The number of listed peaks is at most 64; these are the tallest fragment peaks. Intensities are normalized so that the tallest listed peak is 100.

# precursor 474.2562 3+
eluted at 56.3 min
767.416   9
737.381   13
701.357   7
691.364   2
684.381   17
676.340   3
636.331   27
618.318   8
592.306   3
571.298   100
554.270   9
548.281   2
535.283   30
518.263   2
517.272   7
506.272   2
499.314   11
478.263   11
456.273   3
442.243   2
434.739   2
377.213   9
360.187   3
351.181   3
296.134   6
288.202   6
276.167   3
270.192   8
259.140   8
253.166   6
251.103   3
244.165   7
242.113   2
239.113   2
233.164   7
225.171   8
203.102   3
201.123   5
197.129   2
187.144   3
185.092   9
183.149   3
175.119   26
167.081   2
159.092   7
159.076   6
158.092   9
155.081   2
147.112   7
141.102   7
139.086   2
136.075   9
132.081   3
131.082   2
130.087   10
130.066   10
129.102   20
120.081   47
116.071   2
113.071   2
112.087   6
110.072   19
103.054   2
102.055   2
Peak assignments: 175.119 (y1 +R), 276.167 (y2 +T), 377.213 (y3 +T), 478.263 (y4 +T), 535.283 (y5 +G), 636.331 (y6 +T), 737.381 (y7 +T), 270.192 (b2 +RL), 456.273 (b3 +W), 571.298 (b4 +D), 684.381 (b5 +L), 158.092 (y1-NH3), 259.140 (y2-NH3), 360.187 (y3-NH3), 517.272 (y5-H2O), 518.263 (y5-NH3), 618.318 (y6-H2O), 253.166 (b2-NH3), 554.270 (b4-NH3), 767.416 (b6-H2O), 434.739 (b7-H2O^2), 131.082 (internal TG-CO), 159.076 (internal TG), 185.092 (internal TT-H2O), 203.102 (internal TT), 112.087 (imm R-NH3), 159.092 (imm W)
Best match: RLWDLTTGTTTR
How sure: 0.99
Modified residues: none
Formula: C61H101N19O20
Calculated mass: 1419.7470 Da
Precursor mass error: -0.2 ppm
From protein: Small ribosomal subunit protein RACK1 (RACK1, P63244)
Location: 88-99

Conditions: Sample organism: Homo sapiens. Fragmentation = HCD.